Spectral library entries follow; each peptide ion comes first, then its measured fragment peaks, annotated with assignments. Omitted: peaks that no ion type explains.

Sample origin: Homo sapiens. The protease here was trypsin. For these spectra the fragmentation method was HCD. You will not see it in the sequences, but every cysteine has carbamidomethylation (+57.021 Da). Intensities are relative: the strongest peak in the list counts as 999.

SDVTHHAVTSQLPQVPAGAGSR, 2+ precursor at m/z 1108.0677
110.0717   146 Imm-H | 512.2485   142 a(5) | 522.2322   151 b(5)-H2O | 540.2413   318 b(5)
615.3216   765 y(7) | 649.3080   278 a(6) | 677.3020   317 b(6) | 714.3916   45 y(8)
748.3365   348 b(7) | 838.4534   139 y(17)(2+) | 847.4075   391 b(8) | 906.9748   164 y(18)(2+)
907.4816   229 y(18)(2+) isotope | 930.4476   71 b(9)-H2O | 939.5004   999 y(10) | 948.4516   50 b(9)
1007.0370   192 y(20)(2+) | 1052.5927   285 y(11) | 1099.0630   160 precursor-H2O(2+) | 1163.5442   53 b(11)
1267.6814   243 y(13) | 1276.6331   209 b(12) | 1277.6368   265 b(12) isotope | 1368.7195   308 y(14)
1369.7222   310 y(14) isotope | 1467.7964   247 y(15) | 1538.8291   407 y(16) | 1600.8094   86 b(15)
1675.8923   242 y(17)
Confidence: near certain, 99%

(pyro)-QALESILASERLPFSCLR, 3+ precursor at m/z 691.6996
173.1281   46 internal-SI-CO | 175.1189   114 y(1) | 201.1231   52 internal-SI | 243.1335   209 internal-LE
268.1654   141 a(3) | 296.1604   265 b(3) | 312.1552   96 internal-LES-H2O | 330.1652   89 internal-LES
390.1959   47 y(6)(2+) | 425.2021   127 b(4) | 494.2249   214 b(5)-H2O | 512.2328   107 b(5)
524.7899   100 y(8)(2+) | 589.3109   135 y(9)(2+) | 625.3229   51 b(6) | 632.8270   359 y(10)(2+)
668.3438   784 y(11)(2+) | 724.8867   991 y(12)(2+) | 725.3878   999 y(12)(2+) isotope | 779.3835   242 y(6)
781.4265   344 y(13)(2+) | 815.9373   56 y(14)-H2O(2+) | 824.9440   972 y(14)(2+) | 889.4682   254 y(15)(2+)
892.4688   41 y(7)
Confidence: near certain, 99%

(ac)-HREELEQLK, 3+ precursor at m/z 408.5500
110.0714   526 Imm-H | 129.1022   999 y(1)-H2O | 130.0862   919 y(1)-NH3 | 147.1126   764 y(1)
152.0815   542 a(1) | 168.5919   182 b(2)(2+) | 180.0766   336 b(1) | 233.1139   189 b(3)(2+)
243.1333   175 internal-EL | 260.1967   309 y(2) | 297.6345   560 b(4)(2+) | 354.1757   320 b(5)(2+)
371.2302   212 y(3)-NH3 | 499.2822   241 y(4)-H2O | 517.2978   277 y(4) | 522.7843   315 y(8)(2+)
566.2680   171 a(4) | 594.2615   597 b(4) | 707.3440   285 b(5) | 836.3845   369 b(6)
964.4415   182 b(7)
Confidence: near certain, 99%